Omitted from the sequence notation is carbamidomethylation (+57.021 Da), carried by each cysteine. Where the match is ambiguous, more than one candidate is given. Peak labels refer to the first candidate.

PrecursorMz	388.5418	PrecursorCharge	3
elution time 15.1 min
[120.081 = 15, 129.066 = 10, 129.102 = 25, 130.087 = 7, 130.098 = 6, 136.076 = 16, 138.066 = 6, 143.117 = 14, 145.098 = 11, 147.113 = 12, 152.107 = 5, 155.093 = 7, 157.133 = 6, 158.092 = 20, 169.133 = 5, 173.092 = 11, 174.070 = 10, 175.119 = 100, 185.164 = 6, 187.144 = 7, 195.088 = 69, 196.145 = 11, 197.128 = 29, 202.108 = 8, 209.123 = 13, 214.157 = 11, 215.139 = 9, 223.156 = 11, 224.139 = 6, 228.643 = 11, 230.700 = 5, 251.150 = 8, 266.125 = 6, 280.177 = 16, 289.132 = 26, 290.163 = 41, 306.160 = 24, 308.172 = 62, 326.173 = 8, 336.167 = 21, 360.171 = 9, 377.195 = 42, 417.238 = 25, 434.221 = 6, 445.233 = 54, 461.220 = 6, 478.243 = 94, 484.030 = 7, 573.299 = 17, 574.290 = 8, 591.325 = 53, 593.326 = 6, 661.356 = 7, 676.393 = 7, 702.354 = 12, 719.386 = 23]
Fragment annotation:
* 175.119 = y1 +R
* 306.160 = y2 +M
* 377.195 = y3 +A
* 478.243 = y4 +T
* 591.325 = y5 +L
* 719.386 = y6 +Q
* 195.088 = b2 +HG
* 308.172 = b3 +L
* 445.233 = b4 +H
* 158.092 = y1-NH3
* 289.132 = y2-NH3
* 360.171 = y3-NH3
* 461.220 = y4-NH3
* 702.354 = y6-NH3
* 290.163 = b3-H2O
* 280.177 = a3
* 417.238 = a4
* 145.098 = int TA-CO
* 173.092 = int TA
* 187.144 = int LT-CO
* 197.128 = int LT-H2O
* 215.139 = int LT
* 223.156 = int LH-CO
* 251.150 = int LH
* 266.125 = int HQ
Candidate: HGLHQLTAMR
P(correct): 99%
Competing matches: none found
Modifications: none; Molecular formula: C49H82N18O13S; Monoisotopic mass: 1162.6029 Da; Matched intensity: 72%; Bond coverage: 8 of 9; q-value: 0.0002

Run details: Digestion: trypsin. Run on Q Exactive HF, fragmented with HCD.